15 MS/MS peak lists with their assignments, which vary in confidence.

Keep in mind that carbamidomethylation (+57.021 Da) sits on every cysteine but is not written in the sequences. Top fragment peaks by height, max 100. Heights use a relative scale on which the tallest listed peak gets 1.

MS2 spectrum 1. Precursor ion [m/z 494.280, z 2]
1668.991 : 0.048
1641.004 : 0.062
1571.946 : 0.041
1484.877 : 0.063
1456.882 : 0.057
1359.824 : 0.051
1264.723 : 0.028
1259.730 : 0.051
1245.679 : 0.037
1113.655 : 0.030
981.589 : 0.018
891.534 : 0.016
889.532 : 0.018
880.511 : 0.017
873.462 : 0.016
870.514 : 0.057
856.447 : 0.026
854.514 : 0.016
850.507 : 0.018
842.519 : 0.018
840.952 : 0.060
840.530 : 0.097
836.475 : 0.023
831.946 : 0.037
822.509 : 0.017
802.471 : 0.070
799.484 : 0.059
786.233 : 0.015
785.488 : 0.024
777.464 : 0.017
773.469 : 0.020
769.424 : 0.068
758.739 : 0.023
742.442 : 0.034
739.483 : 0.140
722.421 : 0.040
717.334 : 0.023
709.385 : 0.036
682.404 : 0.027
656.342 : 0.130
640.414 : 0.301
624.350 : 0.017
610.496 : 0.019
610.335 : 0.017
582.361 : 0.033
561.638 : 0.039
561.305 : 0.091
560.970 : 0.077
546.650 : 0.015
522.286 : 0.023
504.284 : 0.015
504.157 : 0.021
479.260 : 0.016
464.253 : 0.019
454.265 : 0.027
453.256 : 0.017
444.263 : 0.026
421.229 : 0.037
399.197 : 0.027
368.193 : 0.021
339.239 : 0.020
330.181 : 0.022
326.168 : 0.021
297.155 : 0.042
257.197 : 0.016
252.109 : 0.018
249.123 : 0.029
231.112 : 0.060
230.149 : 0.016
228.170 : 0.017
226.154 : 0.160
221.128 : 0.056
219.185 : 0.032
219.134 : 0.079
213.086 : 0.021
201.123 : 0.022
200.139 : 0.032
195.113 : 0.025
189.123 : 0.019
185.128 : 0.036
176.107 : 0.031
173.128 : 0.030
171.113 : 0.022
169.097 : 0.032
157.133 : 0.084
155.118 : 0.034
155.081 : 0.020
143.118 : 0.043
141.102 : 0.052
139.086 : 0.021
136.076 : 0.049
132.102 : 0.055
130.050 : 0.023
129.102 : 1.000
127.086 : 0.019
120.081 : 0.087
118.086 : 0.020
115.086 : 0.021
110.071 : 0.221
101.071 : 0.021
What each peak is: y1 +L 132.102, y2 +S 219.134, b4 444.263, b6 +PD 656.342, b7 +I 769.424, b8 +S 856.447, y2-H2O 201.123
Proposed sequence: KLMAPDISL, probability 0.90
Modified residues: none

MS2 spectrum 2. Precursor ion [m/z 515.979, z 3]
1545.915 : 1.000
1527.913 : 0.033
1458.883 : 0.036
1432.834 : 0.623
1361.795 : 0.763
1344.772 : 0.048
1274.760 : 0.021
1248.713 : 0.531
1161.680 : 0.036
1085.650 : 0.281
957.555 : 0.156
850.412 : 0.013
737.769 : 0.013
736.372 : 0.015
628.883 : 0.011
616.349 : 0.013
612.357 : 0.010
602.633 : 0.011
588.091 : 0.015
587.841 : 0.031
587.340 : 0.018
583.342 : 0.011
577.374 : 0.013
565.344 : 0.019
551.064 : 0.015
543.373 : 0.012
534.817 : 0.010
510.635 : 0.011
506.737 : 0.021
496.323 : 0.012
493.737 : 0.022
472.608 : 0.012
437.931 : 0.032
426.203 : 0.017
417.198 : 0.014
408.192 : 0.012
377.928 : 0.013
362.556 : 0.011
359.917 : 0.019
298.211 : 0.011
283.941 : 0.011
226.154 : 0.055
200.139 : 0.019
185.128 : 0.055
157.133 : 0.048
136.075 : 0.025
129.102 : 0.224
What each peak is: y8 957.555, y9 +K 1085.650, y10 +Y 1248.713, y11 +L 1361.795, y12 +A 1432.834, b2 +LA 185.128, b3 +L 298.211, y9-NH3²⁺ 534.817, y10-NH3²⁺ 616.349, y11-NH3 1344.772, a2 157.133, p 1545.915, imm. Y 136.075
Proposed sequence: LALYKGKKERPRS, probability 0.90
Modified residues: none

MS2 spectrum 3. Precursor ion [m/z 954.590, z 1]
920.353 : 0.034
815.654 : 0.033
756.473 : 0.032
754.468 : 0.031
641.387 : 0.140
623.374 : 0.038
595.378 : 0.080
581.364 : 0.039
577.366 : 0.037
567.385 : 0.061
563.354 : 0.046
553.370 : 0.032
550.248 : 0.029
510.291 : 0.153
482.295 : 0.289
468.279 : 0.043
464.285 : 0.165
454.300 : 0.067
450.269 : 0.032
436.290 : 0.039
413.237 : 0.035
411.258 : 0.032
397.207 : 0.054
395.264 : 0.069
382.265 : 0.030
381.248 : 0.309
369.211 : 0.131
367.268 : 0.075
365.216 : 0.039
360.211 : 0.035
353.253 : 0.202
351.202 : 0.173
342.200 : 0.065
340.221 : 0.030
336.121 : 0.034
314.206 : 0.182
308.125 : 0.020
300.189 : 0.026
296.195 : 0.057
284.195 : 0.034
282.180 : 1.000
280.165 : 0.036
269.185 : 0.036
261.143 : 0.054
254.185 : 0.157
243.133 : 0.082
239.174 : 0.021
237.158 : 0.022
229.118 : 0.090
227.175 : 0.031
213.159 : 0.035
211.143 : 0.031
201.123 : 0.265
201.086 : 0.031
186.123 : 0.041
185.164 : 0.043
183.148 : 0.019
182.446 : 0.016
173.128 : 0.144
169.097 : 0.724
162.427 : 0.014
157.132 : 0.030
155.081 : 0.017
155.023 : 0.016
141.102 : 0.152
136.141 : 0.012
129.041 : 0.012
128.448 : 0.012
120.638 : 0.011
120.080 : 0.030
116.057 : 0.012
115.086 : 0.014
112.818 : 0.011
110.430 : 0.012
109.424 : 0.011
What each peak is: y2 +EL 261.143, y3 +V 360.211, y6 +PAI 641.387, y7 +L 754.468, b2 +SL 201.123, b3 +L 314.206, b4 +P 411.258, b5 +A 482.295, b6 +I 595.378, y2-H2O 243.133, y3-H2O 342.200, y6-H2O 623.374, b5-H2O 464.285, b6-H2O 577.366, a2 173.128, a5 454.300, a6 567.385, internal LPA 282.180, internal AIV 284.195, internal PAIV 381.248, internal LLPA 395.264, internal AIVE 413.237, internal PAIVE 510.291
Proposed sequence: SLLPAIVEL, probability 0.95
Modified residues: none

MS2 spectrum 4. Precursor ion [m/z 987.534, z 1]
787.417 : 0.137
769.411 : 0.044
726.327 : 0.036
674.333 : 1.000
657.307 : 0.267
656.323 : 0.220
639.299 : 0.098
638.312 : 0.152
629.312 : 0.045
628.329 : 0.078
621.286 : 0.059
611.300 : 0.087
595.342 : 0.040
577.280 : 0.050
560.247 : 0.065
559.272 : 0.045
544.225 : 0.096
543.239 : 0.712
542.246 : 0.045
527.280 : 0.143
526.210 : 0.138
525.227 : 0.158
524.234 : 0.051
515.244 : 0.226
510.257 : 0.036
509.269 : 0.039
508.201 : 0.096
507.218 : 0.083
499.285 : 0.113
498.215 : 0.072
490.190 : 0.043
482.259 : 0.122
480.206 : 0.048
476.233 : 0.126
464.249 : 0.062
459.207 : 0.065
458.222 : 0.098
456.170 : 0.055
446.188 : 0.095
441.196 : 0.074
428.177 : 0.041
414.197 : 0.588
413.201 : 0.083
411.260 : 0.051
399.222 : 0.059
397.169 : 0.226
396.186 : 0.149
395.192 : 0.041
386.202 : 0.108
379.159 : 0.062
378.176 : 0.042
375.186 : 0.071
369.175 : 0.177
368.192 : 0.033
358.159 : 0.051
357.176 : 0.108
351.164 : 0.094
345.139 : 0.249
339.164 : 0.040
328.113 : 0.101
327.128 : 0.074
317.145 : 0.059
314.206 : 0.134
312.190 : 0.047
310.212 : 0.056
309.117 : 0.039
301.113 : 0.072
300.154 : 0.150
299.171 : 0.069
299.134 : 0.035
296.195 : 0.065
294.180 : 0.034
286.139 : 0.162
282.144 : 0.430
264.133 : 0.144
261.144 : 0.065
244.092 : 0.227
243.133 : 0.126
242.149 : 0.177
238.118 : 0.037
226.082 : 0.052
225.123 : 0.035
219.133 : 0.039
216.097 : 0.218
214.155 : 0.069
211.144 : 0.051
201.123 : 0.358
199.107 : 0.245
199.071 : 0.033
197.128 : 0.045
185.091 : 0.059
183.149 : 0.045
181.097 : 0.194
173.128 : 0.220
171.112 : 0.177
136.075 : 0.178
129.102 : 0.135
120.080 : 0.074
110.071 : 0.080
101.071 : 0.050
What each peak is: y2 +EL 261.144, y3 +N 375.186, y4 +T 476.233, y5 +T 577.280, y6 +P 674.333, y7 +L 787.417, b2 +SL 201.123, b3 +L 314.206, b4 +P 411.260, y2-H2O 243.133, y3-H2O 357.176, y4-H2O 458.222, y4-NH3 459.207, y5-H2O 559.272, y6-H2O 656.323, y6-NH3 657.307, y7-H2O 769.411, b6-H2O 595.342, a2 173.128, internal PTT-H2O 282.144, internal LPT-H2O 294.180, internal TTN-H2O 299.134, internal PTT 300.154, internal LPT 312.190, internal TTN 317.145, internal TNE-H2O 327.128, internal TNE 345.139, internal PTTN 414.197, internal TTNE 446.188, internal PTTNE 543.239
Proposed sequence: SLLPTTNEL, probability 0.95
Modified residues: none

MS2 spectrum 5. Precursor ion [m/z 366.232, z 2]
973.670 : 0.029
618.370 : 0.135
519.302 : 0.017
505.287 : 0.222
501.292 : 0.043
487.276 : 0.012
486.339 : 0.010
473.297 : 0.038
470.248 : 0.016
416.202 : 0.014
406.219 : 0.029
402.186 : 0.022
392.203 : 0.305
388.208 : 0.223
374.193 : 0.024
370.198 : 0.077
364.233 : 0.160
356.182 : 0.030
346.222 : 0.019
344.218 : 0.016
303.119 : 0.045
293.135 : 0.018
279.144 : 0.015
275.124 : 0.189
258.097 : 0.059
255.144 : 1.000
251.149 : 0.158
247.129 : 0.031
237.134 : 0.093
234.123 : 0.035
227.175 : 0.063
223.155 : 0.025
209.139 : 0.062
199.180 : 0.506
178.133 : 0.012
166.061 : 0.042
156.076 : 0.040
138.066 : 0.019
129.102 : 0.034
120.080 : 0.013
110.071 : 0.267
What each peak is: nothing assigned
Proposed sequence: no peptide assigned

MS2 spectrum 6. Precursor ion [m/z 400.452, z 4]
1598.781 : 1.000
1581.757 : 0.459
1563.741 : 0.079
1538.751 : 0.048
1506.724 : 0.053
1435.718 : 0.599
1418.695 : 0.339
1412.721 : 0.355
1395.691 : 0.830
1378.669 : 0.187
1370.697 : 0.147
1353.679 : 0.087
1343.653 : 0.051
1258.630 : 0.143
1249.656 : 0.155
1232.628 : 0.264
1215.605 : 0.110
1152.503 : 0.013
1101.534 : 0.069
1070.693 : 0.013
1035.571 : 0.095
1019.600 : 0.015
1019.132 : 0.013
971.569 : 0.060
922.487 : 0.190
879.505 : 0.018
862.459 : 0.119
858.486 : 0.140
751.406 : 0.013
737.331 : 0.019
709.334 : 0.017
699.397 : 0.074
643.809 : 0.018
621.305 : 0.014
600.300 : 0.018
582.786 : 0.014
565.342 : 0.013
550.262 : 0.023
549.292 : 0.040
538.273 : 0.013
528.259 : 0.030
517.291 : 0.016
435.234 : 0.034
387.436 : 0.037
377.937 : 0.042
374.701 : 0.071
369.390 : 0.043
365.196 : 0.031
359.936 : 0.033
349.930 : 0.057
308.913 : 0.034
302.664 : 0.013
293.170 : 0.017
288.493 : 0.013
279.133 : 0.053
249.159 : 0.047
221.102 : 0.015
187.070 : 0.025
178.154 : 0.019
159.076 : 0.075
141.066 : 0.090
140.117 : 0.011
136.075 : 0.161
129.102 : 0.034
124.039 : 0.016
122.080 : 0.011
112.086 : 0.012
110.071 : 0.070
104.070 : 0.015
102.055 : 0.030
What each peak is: nothing assigned
Proposed sequence: unidentified

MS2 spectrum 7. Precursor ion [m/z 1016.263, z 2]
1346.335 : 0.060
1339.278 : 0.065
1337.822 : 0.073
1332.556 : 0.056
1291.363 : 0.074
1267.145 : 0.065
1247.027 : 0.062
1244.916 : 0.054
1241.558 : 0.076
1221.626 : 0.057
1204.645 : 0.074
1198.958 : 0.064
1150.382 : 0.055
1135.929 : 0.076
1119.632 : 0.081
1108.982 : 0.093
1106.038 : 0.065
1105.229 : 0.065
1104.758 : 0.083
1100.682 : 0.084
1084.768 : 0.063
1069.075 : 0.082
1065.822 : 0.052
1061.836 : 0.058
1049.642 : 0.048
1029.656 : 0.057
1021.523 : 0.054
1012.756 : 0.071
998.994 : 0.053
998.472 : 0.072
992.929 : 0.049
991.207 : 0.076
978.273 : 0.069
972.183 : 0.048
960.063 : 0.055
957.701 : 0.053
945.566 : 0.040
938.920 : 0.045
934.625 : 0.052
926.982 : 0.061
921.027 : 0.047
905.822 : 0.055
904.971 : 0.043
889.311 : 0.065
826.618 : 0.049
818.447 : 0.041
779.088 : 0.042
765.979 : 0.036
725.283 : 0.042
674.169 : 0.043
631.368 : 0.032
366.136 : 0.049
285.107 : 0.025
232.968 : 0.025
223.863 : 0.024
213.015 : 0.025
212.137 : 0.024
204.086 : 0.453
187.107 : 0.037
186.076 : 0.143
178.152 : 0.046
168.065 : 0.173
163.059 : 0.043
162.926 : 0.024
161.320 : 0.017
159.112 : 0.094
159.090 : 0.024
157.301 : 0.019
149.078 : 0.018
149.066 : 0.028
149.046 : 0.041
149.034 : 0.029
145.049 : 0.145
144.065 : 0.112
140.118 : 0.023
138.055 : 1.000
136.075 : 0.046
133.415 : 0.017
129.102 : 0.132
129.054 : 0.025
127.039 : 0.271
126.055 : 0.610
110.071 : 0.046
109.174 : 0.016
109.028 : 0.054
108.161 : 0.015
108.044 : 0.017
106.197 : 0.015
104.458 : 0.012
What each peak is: nothing assigned
Proposed sequence: unidentified

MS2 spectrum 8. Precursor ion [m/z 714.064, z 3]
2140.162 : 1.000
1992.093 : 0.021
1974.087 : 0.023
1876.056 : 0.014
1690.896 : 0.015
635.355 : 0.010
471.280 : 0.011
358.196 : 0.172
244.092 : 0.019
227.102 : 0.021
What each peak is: nothing assigned
Proposed sequence: none found

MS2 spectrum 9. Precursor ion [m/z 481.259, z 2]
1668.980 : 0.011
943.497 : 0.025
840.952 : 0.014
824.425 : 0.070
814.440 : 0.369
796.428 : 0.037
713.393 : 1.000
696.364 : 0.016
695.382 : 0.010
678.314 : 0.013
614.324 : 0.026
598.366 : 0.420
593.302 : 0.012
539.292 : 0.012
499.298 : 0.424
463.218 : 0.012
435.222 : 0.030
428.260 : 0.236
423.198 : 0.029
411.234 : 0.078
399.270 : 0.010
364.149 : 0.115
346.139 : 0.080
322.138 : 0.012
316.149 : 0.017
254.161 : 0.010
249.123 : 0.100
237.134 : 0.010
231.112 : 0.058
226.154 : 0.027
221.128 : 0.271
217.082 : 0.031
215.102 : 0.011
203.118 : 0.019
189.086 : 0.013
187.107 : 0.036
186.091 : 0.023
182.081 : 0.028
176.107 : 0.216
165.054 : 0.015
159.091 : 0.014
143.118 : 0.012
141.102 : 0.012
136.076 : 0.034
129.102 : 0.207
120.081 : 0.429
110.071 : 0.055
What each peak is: y4 428.260, y5 +A 499.298, y6 +V 598.366, y7 +D 713.393, y8 +T 814.440, b2 +FT 249.123, b3 +D 364.149, b4 +V 463.218, y4-NH3 411.234, y7-H2O 695.382, y7-NH3 696.364, y8-H2O 796.428, b2-H2O 231.112, b3-H2O 346.139, a2 221.128, a4 435.222, internal DV-CO 187.107, internal TD-CO 189.086, internal DV 215.102, internal TD 217.082, internal PR 254.161, internal TDV 316.149, imm. F 120.081
Proposed sequence: FTDVAPRGV, probability 0.98
Modified residues: none

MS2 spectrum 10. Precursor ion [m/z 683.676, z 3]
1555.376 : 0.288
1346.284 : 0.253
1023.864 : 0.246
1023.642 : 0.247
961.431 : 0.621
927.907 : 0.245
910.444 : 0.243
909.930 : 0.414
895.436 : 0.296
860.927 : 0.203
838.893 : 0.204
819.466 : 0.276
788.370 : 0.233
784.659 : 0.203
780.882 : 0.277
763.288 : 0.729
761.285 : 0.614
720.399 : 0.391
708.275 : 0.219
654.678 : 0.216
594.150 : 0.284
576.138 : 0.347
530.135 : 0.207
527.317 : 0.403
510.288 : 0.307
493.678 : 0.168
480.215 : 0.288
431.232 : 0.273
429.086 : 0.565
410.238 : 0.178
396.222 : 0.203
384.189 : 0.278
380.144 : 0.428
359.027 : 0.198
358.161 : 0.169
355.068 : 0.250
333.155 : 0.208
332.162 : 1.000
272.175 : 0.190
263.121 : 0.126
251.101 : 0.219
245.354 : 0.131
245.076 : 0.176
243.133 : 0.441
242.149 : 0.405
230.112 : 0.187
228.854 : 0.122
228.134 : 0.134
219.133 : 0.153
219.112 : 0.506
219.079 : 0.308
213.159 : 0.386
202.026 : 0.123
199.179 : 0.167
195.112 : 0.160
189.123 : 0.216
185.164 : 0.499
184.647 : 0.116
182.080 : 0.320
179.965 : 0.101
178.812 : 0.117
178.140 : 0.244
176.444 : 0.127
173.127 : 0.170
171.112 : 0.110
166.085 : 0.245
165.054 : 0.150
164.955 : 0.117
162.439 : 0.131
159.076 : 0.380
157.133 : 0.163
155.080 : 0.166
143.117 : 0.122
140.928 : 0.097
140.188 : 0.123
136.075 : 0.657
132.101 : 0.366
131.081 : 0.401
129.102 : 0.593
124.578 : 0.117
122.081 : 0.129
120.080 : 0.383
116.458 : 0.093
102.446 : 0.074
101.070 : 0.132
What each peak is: nothing assigned
Proposed sequence: not identified

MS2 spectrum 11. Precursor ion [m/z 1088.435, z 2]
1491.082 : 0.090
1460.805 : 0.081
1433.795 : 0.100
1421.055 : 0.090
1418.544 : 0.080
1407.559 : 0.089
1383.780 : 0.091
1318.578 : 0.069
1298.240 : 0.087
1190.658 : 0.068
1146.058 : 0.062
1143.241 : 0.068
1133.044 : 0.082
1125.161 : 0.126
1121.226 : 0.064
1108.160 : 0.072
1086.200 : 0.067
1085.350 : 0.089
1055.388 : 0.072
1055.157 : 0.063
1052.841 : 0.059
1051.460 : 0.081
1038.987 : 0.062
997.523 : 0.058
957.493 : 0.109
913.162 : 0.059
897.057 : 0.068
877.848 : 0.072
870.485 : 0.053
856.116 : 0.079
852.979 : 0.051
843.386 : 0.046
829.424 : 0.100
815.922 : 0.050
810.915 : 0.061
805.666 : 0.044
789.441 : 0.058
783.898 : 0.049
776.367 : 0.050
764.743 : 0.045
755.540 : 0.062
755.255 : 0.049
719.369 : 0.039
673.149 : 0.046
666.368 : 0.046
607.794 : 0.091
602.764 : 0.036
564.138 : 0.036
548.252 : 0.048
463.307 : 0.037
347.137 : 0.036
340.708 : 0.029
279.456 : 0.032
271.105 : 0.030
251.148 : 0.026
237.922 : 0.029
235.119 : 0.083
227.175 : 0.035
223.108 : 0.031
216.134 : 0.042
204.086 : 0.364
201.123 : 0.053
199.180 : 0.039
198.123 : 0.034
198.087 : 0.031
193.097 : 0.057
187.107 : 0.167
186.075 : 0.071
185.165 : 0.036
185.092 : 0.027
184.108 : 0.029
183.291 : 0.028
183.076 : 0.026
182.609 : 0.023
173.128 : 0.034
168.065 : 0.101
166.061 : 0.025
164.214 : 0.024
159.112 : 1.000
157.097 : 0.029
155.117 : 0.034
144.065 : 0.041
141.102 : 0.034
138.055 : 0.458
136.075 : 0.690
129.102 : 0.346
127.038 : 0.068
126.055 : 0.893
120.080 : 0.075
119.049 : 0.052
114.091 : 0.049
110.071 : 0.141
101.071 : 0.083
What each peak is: nothing assigned
Proposed sequence: no reliable match

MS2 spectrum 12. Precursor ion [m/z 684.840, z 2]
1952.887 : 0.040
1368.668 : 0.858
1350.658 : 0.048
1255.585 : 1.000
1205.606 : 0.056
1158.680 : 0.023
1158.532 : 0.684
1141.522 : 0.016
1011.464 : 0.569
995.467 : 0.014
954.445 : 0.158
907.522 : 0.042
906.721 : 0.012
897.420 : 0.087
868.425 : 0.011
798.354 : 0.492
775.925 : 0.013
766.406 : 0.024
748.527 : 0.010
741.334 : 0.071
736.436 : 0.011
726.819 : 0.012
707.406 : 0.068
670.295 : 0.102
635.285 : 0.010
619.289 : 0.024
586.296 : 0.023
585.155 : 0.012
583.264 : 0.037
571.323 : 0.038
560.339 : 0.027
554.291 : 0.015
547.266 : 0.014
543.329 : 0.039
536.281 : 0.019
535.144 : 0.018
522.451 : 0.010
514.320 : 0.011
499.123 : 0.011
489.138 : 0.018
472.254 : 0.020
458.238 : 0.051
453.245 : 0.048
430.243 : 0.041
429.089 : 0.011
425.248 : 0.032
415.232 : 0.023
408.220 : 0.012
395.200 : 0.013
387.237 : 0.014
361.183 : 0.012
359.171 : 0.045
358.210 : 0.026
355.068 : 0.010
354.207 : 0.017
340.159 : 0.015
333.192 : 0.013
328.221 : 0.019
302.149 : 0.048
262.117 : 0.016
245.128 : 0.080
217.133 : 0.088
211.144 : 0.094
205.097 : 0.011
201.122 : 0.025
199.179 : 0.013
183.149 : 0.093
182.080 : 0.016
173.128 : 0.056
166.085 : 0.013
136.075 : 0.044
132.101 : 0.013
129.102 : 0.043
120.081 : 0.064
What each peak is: nothing assigned
Proposed sequence: unidentified

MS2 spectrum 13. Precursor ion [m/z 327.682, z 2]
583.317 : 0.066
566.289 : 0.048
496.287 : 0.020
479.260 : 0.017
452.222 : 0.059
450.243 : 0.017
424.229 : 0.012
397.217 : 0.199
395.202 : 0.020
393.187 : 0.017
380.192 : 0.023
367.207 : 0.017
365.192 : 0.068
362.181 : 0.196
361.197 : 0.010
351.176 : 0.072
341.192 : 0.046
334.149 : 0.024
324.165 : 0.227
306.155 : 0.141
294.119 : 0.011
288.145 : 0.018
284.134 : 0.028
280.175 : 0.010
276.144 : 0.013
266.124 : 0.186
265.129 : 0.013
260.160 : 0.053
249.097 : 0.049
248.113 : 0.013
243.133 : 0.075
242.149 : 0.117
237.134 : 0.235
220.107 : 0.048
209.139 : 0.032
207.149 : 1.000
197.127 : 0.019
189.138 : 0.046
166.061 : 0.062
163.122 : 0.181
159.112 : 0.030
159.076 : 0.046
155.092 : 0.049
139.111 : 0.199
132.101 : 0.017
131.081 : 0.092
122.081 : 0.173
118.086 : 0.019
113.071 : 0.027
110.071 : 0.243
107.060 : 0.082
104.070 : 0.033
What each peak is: nothing assigned
Proposed sequence: unknown

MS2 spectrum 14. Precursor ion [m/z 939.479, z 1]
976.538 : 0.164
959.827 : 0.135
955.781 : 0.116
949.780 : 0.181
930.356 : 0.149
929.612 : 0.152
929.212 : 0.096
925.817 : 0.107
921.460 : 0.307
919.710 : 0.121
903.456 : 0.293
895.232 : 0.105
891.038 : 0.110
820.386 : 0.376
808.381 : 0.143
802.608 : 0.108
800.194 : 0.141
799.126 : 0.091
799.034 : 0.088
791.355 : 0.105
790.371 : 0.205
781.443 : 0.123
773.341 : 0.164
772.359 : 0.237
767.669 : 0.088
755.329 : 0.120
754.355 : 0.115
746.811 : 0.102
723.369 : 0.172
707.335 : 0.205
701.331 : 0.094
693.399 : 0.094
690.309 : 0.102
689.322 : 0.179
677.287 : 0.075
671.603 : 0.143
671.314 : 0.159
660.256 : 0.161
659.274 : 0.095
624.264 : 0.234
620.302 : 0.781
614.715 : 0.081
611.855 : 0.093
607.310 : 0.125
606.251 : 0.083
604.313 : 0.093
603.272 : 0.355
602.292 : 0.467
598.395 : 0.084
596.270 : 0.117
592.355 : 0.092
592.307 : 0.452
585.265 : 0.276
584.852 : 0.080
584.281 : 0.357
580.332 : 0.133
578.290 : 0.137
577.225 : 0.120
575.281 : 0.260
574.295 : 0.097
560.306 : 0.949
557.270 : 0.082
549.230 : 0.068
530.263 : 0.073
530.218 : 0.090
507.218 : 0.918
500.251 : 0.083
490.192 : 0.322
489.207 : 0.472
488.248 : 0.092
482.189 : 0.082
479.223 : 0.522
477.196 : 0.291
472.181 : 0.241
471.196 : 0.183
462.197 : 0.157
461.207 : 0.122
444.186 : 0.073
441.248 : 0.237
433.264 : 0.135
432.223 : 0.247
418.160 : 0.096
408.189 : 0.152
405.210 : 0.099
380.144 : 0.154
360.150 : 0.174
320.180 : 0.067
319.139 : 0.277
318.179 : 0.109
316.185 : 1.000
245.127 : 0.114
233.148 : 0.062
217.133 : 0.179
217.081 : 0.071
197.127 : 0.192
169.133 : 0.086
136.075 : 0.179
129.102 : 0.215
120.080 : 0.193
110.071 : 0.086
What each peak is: y2 +TL 233.148, y3 +S 320.180, y4 +I 433.264, y5 +F 580.332, b4 360.150, b5 +F 507.218, b6 +I 620.302, b7 +S 707.335, b8 +T 808.381, b5-H2O 489.207, b5-NH3 490.192, b6-H2O 602.292, b6-NH3 603.272, b7-H2O 689.322, b7-NH3 690.309, b8-H2O 790.371, b8-NH3 791.355, a5 479.223, a6 592.307, p-H2O 921.460, internal GFI 318.179, internal NGF 319.139, internal GFIS 405.210, internal NGFI 432.223, imm. F 120.080
Proposed sequence: STNGFISTL, probability 0.95
Modified residues: none

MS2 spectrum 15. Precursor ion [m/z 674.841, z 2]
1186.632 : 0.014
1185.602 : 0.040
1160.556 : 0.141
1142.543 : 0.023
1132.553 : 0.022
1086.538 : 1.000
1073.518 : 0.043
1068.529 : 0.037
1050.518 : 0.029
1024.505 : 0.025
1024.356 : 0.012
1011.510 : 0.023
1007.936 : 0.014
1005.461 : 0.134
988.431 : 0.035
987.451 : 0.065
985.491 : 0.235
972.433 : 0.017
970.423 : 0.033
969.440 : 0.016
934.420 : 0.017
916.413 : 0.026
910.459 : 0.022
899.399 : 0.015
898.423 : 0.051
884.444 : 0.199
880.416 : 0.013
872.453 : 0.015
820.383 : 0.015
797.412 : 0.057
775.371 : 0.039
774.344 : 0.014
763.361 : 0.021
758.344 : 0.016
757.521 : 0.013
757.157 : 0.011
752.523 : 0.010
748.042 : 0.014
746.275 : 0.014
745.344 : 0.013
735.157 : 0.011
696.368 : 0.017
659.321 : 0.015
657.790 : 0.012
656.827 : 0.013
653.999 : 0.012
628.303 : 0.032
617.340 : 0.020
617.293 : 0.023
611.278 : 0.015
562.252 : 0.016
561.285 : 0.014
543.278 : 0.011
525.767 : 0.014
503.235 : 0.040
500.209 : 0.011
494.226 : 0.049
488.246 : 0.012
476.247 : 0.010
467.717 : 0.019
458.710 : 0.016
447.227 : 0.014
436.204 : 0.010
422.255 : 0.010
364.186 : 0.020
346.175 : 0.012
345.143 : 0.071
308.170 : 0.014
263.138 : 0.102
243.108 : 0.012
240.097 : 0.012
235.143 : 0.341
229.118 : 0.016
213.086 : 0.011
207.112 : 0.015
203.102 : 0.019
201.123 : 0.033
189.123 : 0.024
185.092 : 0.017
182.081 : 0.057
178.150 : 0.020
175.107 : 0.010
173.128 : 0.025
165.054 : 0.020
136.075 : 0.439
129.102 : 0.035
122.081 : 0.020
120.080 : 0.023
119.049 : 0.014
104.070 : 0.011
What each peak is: y2 +LG 189.123, y6 696.368, y7 +T 797.412, y8 +S 884.444, y9 +T 985.491, y10 +T 1086.538, y11 +V 1185.602, b2 +YV 263.138, b3 +T 364.186, b8 910.459, b9 +Y 1073.518, b10 +S 1160.556, y10-H2O 1068.529, b3-H2O 346.175, b4-H2O 447.227, b10-H2O 1142.543, a2 235.143, a10 1132.553, internal VT-CO 173.128, internal TT-CO 175.107, internal TT-H2O 185.092, internal VT 201.123, internal TT 203.102, imm. Y 136.075
Proposed sequence: YVTTSTRTYSLG, probability 0.99
Modified residues: none

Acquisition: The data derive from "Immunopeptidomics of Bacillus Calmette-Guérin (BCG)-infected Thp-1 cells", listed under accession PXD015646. These peptides were analyzed without prior protease digestion. Measurements were performed with Orbitrap Fusion Lumos as the instrument.